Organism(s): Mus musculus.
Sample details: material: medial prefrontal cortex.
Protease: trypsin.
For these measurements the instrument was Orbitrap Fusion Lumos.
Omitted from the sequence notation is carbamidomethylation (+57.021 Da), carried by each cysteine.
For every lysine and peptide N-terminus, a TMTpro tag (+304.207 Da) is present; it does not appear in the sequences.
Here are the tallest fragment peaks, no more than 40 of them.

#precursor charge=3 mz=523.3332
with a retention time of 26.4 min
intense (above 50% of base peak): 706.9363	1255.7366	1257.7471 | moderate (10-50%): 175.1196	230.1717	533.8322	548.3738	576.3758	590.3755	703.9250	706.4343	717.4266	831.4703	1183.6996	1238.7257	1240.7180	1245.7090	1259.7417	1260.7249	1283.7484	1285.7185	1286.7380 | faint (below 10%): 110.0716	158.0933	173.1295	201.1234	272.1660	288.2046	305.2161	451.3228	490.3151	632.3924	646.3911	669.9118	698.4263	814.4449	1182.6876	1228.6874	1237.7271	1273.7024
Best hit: KNAGSLLTR
Reliability: 99%
Chemical formula: C56[13C]14H124N16[15N]4O19
Mass error: +4.8 ppm
Matched intensity: 19%
From protein: V-type proton ATPase subunit C 1 (Atp6v1c1, Q9Z1G3)
Measured neutral mass: 1566.978 Da
Residues whose order the peaks leave open: L7-T8
Matched peaks:
y1 +R	175.1196
y6	646.3911
y7 +A	717.4266
y8 +N	831.4703
b4++	490.3151
b5++ +S	533.8322
b6++ +L	590.3755
y1-NH3	158.0933
y8-NH3	814.4449
whole tag	305.2161